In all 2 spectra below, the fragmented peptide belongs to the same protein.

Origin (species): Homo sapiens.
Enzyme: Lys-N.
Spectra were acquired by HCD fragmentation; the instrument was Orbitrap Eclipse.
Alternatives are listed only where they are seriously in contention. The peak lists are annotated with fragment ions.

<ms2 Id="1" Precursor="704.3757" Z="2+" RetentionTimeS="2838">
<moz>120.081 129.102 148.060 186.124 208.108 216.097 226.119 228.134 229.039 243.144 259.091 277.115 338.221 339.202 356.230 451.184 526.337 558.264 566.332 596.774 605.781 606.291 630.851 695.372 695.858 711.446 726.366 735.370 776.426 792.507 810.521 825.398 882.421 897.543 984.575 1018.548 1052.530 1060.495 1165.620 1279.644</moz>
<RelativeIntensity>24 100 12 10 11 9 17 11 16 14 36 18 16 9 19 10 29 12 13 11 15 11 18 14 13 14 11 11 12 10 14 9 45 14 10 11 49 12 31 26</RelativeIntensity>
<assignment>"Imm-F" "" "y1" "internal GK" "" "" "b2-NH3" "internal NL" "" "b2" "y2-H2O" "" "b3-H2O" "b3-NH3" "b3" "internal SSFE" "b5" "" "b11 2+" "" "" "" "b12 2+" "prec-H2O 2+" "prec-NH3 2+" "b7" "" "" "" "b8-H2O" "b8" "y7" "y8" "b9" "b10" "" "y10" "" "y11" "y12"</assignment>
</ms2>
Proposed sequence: KNLGIGKVSSFEE
Reliability: 99%
Not ruled out: none

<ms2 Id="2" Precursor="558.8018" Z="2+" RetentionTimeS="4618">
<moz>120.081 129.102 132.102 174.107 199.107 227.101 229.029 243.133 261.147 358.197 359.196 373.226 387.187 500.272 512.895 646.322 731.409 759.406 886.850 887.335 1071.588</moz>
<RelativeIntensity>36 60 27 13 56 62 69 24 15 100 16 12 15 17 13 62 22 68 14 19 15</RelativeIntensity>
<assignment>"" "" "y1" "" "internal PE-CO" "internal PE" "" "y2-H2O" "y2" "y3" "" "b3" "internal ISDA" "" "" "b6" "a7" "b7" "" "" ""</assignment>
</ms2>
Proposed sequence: KMISDAIPEL
Reliability: 99%
Not ruled out: none

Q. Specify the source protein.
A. Malate dehydrogenase, mitochondrial (MDH2, P40926).

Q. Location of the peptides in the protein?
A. KNLGIGKVSSFEE (301-313), KMISDAIPEL (314-323).

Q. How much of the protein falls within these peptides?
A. 23 of the 338 residues, or 7%.